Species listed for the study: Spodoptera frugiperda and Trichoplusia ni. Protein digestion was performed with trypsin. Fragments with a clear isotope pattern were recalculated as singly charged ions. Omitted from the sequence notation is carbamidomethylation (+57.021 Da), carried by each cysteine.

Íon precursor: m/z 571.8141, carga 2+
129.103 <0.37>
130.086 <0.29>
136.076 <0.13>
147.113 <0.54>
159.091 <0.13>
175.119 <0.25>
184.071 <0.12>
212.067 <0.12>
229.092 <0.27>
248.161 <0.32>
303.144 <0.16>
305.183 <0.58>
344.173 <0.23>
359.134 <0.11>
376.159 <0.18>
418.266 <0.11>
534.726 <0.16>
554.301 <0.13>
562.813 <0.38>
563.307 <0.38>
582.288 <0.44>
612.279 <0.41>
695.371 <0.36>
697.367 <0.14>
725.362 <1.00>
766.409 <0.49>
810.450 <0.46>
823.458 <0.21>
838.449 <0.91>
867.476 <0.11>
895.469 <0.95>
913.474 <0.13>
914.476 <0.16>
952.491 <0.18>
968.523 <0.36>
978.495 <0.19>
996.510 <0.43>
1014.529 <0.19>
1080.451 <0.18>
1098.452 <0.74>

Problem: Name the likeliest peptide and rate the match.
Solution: YRYELIGTK, confident, 99%

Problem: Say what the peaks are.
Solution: y1-H2O 129.10; y1-NH3 130.09; imm(Y) 136.08; y1 147.11; y2 248.16; b2-NH3 303.14; y3 305.18; y4 418.27; precursor-H2O++ 562.81; precursor-NH3++ 563.31; b4 612.28; a5 697.37; b5 725.36; a6 810.45; y7 823.46; b6 838.45; a7 867.48; b7 895.47; a8 968.52; b8 996.51